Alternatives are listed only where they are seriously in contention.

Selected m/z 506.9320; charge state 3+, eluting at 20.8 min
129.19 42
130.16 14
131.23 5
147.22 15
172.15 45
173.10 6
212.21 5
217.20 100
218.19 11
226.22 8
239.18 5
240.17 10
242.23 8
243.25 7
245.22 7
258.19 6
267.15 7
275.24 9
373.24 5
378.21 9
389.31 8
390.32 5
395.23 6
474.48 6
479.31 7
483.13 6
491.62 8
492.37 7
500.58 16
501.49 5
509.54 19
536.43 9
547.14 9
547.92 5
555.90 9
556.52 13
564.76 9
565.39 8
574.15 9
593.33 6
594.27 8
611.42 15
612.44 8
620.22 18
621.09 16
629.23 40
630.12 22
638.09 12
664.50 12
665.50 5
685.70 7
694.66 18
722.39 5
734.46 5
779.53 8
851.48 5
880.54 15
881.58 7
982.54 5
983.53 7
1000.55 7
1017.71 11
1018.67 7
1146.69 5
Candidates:
- MIQEHTDKFNKK, high, 99%
PTMs: none; Precursor mass error: +5.3 ppm; Intensity explained: 50%; Source protein: Kinetoplastid membrane protein 11 (KMP-11/1, P69300); Residues: 54-65; Species: Trypanosoma brucei; Precursor neutral mass: 1517.774 Da; Residues whose order the peaks leave open: none
Explained peaks: y1-H2O 129.19, y1 147.22, a2 217.20, b2 245.22, y2-NH3 258.19, y2 275.24, b3 373.24, y3 389.31, b8 2+ 492.37, y8-H2O 2+ 500.58, y8 2+ 509.54, y4 536.43, y9 2+ 574.15, a5 611.42, y10 2+ 638.09, y5 664.50, y5 iso1 665.50, y11 2+ 694.66, b6-H2O 722.39, y6 779.53, y7 880.54, y7 iso1 881.58, b8 983.53, y8 1017.71, y8 iso1 1018.67, y9 1146.69

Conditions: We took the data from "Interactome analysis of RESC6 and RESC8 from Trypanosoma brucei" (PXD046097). The sample was prepared from Trypanosoma brucei. Proteins were cut into peptides with trypsin. For these measurements the instrument was Orbitrap Fusion Lumos and fragmentation was done by HCD. Low-resolution MS/MS; allow 0.5 m/z on fragment masses.